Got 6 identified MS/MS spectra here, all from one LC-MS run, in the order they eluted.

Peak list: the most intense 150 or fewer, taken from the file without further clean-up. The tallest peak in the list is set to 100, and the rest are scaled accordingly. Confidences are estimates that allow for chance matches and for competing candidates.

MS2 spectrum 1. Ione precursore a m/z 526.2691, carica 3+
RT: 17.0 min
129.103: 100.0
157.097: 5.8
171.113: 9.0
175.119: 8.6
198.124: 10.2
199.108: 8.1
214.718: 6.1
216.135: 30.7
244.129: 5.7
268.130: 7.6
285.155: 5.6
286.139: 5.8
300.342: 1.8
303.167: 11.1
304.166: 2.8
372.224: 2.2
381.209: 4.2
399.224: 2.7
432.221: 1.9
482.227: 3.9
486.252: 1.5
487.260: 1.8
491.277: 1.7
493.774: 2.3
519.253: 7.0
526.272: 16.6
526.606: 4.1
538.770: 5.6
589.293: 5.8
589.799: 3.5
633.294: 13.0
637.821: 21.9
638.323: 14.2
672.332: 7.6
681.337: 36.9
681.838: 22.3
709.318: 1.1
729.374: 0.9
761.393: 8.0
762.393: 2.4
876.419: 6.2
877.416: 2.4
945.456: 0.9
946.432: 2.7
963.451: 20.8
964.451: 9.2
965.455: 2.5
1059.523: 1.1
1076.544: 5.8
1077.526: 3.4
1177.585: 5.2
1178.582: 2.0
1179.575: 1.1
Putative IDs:
* SKSPTISDKNSQER | very high
Assigned peaks: 681.337 y12++, 216.135 b2, 681.838 y12++ iso1, 637.821 y11++, 963.451 y8, 526.272 parent+++, 638.323 y11++ iso1, 633.294 y5, 303.167 b3, 198.124 b2-H2O, 964.451 y8 iso1, 175.119 y1, 199.108 b2-NH3, 761.393 y6, 672.332 y12-H2O++, 519.253 y4, 876.419 y7, 1076.544 y9, 589.293 y10++, 286.139 b3-NH3, 244.129 internal-DK, 538.770 y9++, 285.155 b3-H2O, 1177.585 y10, 526.606 parent+++ iso1, 482.227 y8++, 589.799 y10++ iso1, 946.432 y8-NH3, 399.224 internal-SPTI, 965.455 y8 iso2, 762.393 y6 iso1, 877.416 y7 iso1, 1178.582 y10 iso1, 432.221 y3

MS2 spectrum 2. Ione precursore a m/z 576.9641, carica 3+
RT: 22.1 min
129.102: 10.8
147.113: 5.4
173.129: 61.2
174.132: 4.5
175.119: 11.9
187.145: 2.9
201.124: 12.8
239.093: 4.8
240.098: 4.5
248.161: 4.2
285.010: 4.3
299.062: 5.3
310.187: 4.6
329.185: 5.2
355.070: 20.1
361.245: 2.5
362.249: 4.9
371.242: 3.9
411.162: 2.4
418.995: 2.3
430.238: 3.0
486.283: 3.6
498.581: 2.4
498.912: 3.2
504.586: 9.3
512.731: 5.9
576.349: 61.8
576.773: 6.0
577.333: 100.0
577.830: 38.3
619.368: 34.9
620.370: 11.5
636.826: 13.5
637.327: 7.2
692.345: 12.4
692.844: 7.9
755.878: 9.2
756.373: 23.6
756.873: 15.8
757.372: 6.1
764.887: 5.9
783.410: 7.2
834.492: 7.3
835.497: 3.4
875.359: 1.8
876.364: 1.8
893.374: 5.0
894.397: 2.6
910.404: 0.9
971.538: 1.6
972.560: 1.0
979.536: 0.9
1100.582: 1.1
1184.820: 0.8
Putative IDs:
* SLQQGDEHSKPPHLR | very high
Protein match: Pre-mRNA cleavage complex 2 protein Pcf11 (Pcf11, G3X9Z4); Protein positions: 607-621
Assigned peaks: 173.129 a2, 619.368 y5, 756.373 y13-NH3++, 756.873 y13-NH3++ iso1, 636.826 y11++, 201.124 b2, 692.345 y12-NH3++, 175.119 y1, 620.370 y5 iso1, 755.878 y13-H2O++, 692.844 y12-NH3++ iso1, 834.492 y7, 637.327 y11++ iso1, 757.372 y13-NH3++ iso2, 764.887 y13++, 329.185 b3, 310.187 y5++, 174.132 a2 iso1, 486.283 y8++, 835.497 y7 iso1, 971.538 y8, 1100.582 y9

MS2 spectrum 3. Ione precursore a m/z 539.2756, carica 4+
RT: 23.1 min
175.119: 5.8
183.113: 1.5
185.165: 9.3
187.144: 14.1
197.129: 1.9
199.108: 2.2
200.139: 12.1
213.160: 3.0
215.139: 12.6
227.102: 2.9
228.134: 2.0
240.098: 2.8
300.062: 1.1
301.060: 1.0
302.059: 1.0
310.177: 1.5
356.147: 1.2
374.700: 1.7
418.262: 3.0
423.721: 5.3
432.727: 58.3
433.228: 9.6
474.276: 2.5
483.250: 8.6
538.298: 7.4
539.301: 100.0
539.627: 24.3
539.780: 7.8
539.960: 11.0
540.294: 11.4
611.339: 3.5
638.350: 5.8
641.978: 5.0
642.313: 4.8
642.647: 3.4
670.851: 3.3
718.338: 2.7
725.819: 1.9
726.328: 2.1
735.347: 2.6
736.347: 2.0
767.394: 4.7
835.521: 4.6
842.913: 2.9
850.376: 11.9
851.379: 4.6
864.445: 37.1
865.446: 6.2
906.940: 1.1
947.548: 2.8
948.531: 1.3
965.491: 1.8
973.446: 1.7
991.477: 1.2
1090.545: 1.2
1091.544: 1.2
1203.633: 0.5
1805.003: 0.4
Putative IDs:
* VLEQDTQHIVNEHGHNRK | high
Assigned peaks: 185.165 a2, 611.339 y5, 670.851 y11++, 213.160 b2, 842.913 y14++, 374.700 y6++, 1090.545 y9, 991.477 y8, 1091.544 y9 iso1, 906.940 y15++, 1203.633 y10
Further peaks fit a co-eluting peptide: ITPEEAKYK [z=2] - 215.139 b2, 310.177 y2, 638.350 y5, 767.394 y6, 864.445 y7, 965.491 y8

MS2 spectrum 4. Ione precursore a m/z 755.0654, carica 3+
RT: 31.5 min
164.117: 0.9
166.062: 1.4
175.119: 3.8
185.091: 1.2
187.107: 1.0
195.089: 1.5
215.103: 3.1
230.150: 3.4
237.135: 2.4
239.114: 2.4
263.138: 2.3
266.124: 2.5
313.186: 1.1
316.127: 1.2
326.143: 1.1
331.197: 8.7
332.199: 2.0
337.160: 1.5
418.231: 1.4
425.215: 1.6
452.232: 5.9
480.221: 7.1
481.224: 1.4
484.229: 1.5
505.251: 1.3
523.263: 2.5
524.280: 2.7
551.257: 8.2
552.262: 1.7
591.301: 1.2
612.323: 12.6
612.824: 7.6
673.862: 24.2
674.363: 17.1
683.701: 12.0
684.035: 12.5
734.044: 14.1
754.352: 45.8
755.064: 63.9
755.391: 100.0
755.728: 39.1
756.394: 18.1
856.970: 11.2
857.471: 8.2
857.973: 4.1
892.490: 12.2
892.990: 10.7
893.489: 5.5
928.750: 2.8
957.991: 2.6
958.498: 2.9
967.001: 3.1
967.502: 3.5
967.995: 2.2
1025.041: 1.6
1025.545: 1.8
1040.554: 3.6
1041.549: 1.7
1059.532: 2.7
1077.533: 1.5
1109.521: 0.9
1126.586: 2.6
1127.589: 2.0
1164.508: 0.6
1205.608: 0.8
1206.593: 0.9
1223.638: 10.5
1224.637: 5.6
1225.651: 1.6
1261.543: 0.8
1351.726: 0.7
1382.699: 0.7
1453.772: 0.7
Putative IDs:
* VDAGHAFLTKPPAREPASSPSK | high
Protein match: Nuclear receptor corepressor 2 (Ncor2, Q9WU42); Protein positions: 1911-1932
Assigned peaks: 755.064 parent+++, 612.323 y12++, 684.035 y20+++ iso1, 892.490 y17++, 683.701 y20+++, 856.970 y16++, 892.990 y17++ iso1, 1223.638 y12, 331.197 y3, 857.471 y16++ iso1, 551.257 b6, 612.824 y12++ iso1, 480.221 b5, 1224.637 y12 iso1, 893.489 y17++ iso2, 857.973 y16++ iso2, 1040.554 b10, 967.502 b19++ iso1, 230.150 internal-TK, 967.001 b19++, 215.103 b2, 958.498 b19-H2O++ iso1, 1126.586 y11, 957.991 b19-H2O++, 266.124 internal-AGH, 523.263 a6, 967.995 b19++ iso2, 332.199 internal-AFL, 1127.589 y11 iso1, 1025.545 y20++ iso1, 1041.549 b10 iso1, 552.262 b6 iso1, 1025.041 y20++, 195.089 internal-GH, 337.160 internal-AGHA, 418.231 y4, 481.224 b5 iso1, 185.091 internal-SP, 313.186 y3-H2O, 187.107 a2, 1351.726 y13

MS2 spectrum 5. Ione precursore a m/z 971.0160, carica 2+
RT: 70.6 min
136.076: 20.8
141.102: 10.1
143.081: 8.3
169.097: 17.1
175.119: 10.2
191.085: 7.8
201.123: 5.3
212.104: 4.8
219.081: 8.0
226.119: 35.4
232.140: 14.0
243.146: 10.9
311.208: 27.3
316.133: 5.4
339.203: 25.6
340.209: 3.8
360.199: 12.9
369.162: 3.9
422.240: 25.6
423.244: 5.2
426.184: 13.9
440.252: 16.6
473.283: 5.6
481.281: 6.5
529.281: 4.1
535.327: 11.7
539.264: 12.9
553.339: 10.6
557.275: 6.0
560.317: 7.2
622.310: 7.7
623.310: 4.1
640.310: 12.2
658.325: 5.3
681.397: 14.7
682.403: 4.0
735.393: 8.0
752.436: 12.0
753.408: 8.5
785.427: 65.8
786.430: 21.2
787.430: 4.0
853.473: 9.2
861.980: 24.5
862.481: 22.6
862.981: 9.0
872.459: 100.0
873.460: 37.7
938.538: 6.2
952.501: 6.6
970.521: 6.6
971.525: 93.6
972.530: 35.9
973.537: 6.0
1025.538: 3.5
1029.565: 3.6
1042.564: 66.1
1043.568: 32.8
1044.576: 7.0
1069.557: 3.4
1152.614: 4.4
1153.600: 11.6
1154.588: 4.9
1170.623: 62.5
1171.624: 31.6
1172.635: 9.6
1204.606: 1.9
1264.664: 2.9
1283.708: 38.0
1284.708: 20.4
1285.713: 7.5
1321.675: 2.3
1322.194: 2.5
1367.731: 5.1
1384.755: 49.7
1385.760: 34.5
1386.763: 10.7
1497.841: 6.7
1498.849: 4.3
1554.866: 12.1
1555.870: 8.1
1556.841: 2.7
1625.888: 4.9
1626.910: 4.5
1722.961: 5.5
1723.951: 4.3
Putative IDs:
* SMPAGLTLQAVSPQSLQGR | very high
Protein match: Pleckstrin homology domain containing, family A member 5 (Plekha5, E9Q6H8); Protein positions: 602-620
Assigned peaks: 872.459 y8, 1042.564 y10, 785.427 y7, 1170.623 y11, 1384.755 y13, 1283.708 y12, 873.460 y8 iso1, 226.119 internal-PQ, 1385.760 y13 iso1, 1043.568 y10 iso1, 1171.624 y11 iso1, 339.203 internal-PAGL, 861.980 y17++, 862.481 y17++ iso1, 786.430 y7 iso1, 1284.708 y12 iso1, 169.097 internal-PA, 440.252 internal-PAGLT, 232.140 y2, 426.184 b5-H2O, 539.264 b6-H2O, 360.199 y3, 640.310 b7-H2O, 1554.866 y15, 1153.600 y11-NH3, 1386.763 y13 iso2, 175.119 y1, 141.102 internal-PA-CO, 1172.635 y11 iso2, 853.473 y17-NH3++, 862.981 y17++ iso2, 1555.870 y15 iso1, 219.081 b2, 191.085 a2, 1285.713 y12 iso2, 560.317 y5, 1044.576 y10 iso2, 1497.841 y14, 952.501 b10-H2O, 557.275 b6, 473.283 y4, 1722.961 y17, 316.133 b3, 201.123 internal-SL, 658.325 b7, 1367.731 y13-NH3, 1625.888 y16, 1152.614 y11-H2O, 1723.951 y17 iso1, 1498.849 y14 iso1, 529.281 a6, 787.430 y7 iso2, 369.162 b4-H2O, 340.209 internal-PAGL iso1, 1025.538 y10-NH3

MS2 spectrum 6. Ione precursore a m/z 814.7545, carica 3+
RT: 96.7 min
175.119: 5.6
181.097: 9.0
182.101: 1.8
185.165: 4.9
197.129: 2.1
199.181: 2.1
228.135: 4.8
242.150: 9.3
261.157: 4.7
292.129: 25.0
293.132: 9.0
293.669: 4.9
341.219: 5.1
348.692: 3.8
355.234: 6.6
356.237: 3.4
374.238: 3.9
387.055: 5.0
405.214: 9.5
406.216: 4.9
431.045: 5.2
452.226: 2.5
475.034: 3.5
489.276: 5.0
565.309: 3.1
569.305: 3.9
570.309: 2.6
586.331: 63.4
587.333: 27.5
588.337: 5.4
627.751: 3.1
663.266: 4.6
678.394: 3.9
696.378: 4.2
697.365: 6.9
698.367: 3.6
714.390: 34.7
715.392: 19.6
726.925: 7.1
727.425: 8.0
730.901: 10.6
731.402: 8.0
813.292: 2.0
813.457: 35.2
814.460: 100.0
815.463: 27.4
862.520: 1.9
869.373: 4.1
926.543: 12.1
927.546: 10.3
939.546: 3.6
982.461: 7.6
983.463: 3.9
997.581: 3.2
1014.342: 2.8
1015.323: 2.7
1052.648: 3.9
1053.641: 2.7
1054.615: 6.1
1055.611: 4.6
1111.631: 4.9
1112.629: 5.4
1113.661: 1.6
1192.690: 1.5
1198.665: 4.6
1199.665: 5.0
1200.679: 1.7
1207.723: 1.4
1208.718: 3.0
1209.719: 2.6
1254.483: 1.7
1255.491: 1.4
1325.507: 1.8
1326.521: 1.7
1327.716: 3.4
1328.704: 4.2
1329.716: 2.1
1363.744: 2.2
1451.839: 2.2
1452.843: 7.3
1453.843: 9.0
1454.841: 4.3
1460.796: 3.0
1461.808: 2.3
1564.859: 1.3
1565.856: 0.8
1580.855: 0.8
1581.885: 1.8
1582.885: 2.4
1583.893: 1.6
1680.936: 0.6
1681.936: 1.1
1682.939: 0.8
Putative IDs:
* HVDMDLSALPPTTAMAILLYNR | high
Protein match: Integrator complex subunit 8 (Ints8, Q80V86); Protein positions: 127-148
Assigned peaks: 730.901 y13++, 731.402 y13++ iso1, 982.461 b9, 175.119 y1, 678.394 y5, 983.463 b9 iso1, 565.309 y4, 1460.796 y13, 452.226 y3, 1461.808 y13 iso1, 1363.744 y12, 862.520 y7
Further peaks fit a co-eluting peptide: YQLLQLVEPFGVISNHLILNK [z=3] - 261.157 y2, 292.129 b2, 374.238 y3, 405.214 b3, 1207.723 y11, 1451.839 y13

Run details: The material is from Mus musculus. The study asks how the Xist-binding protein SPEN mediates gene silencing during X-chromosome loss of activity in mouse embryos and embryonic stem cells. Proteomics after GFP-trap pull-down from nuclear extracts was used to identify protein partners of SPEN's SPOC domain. Conditions of this sample: material: nuclear extract; extract: GFP-trap immunoprecipitate. Cleavage enzyme: trypsin. How were the spectra acquired? On Q Exactive HF-X, using HCD.